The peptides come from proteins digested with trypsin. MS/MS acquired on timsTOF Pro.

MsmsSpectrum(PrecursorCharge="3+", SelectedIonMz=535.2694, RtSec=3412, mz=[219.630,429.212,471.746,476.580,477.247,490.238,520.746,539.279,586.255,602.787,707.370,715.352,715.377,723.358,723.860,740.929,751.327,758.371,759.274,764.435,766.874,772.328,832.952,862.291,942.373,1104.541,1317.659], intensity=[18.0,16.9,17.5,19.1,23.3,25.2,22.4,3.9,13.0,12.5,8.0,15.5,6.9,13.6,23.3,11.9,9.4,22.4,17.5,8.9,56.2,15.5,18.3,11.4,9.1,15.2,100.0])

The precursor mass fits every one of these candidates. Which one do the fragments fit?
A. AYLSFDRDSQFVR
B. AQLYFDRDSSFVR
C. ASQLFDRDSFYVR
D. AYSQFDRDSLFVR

Option C: ASQLFDRDSFYVR. b and y ions matched to peaks: 2 for A, 2 for B, 6 for C and 2 for D.

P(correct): 0.99
Matched peaks: 1317.659 = y10 | 766.874 = y12(2+) | 723.860 = y11(2+) 13C | 520.746 = y8-NH3(2+) | 758.371 = y12-NH3(2+) | 471.746 = y7(2+) | 715.352 = b12(2+) | 723.358 = y11(2+) | 602.787 = y9(2+)